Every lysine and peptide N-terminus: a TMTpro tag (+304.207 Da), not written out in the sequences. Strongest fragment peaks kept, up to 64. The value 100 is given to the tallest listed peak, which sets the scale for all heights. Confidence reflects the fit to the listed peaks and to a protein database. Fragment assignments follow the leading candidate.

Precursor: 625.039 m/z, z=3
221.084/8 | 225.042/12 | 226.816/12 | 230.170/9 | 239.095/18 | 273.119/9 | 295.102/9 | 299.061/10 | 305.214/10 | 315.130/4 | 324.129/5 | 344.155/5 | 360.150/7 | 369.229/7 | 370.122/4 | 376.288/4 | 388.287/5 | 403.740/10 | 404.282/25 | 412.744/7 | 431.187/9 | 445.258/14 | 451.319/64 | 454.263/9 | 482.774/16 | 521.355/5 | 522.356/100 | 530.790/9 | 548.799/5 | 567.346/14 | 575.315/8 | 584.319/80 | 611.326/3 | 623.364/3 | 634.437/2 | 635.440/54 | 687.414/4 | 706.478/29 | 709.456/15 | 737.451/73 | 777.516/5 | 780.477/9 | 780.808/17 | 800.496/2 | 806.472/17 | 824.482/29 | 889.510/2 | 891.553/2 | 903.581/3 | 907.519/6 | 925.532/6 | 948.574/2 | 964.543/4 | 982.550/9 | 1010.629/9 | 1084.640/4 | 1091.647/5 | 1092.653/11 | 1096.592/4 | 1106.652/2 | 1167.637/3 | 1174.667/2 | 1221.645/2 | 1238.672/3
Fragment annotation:
* 273.119 = internal TGN
* 305.214 = whole tag
* 344.155 = internal TGNA
* 360.150 = internal STGN
* 376.288 = a1
* 404.282 = b1
* 451.319 = y1
* 522.356 = y2
* 567.346 = b2
* 635.440 = y3
* 706.478 = y4
* 709.456 = a4
* 737.451 = b4
* 777.516 = y5
* 806.472 = b5-H2O
* 824.482 = b5
* 891.553 = y6
* 907.519 = b6-H2O
* 925.532 = b6
* 948.574 = y7
* 964.543 = b7-H2O
* 982.550 = b7
* 1096.592 = b8
* 1167.637 = b9
* 1221.645 = b10-NH3
* 1238.672 = b10
Candidate: VYGISTGNAALAK
Estimated probability: 99%
Modified residues: only the fixed ones
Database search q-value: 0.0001
Organism: Bdellovibrio bacteriovorus
Precursor neutral mass: 1872.095 Da
Residues whose order the peaks leave open: G3-I4

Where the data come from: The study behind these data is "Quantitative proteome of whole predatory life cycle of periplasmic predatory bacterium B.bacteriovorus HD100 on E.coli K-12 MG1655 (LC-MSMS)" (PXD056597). Sample organism: Bdellovibrio bacteriovorus HD100. Experimental condition: strain: HD100 and K-12 MG1655; material: cell pellet; genotype: wild type; medium: Ca/HEPES buffer. Digestion enzyme: trypsin. Acquisition instrument: Orbitrap Fusion Lumos.